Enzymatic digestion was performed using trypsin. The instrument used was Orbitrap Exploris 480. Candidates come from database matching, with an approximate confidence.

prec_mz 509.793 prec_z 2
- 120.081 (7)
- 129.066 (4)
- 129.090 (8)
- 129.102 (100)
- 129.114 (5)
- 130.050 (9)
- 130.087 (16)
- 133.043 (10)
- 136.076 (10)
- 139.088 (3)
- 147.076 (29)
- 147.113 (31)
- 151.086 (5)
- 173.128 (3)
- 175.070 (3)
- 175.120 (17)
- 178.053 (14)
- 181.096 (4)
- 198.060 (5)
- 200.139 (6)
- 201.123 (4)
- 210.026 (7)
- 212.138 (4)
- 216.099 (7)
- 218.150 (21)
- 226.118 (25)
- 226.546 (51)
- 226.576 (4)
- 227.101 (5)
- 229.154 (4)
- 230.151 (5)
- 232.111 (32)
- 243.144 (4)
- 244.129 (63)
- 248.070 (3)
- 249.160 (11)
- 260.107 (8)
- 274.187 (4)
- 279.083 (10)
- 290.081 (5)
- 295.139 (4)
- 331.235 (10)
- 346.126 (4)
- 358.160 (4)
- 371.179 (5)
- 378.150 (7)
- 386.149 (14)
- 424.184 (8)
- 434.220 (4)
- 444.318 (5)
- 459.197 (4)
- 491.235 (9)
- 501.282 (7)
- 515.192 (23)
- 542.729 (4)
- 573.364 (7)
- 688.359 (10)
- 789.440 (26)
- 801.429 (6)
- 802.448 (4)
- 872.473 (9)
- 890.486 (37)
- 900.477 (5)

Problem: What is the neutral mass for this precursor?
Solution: 1017.571 Da, from (m/z − 1.00728) × 2.

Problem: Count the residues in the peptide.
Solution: The peptide is 9 residues long.

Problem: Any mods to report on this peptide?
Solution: The answer is no.

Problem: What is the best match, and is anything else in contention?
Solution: KTTDELLAK
Assignment confidence: high, 99%

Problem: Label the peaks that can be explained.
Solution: 129.10 y(1)-H2O, 130.09 y(1)-NH3, 147.11 y(1), 200.14 y(2)-H2O, 201.12 y(2)-NH3, 212.14 b(2)-H2O, 218.15 y(2), 230.15 b(2), 331.24 y(3), 346.13 TDE internal, 358.16 DEL internal, 444.32 y(4), 501.28 precursor-NH3(2+), 573.36 y(5), 688.36 b(6), 789.44 y(7), 801.43 b(7), 872.47 b(8), 890.49 y(8)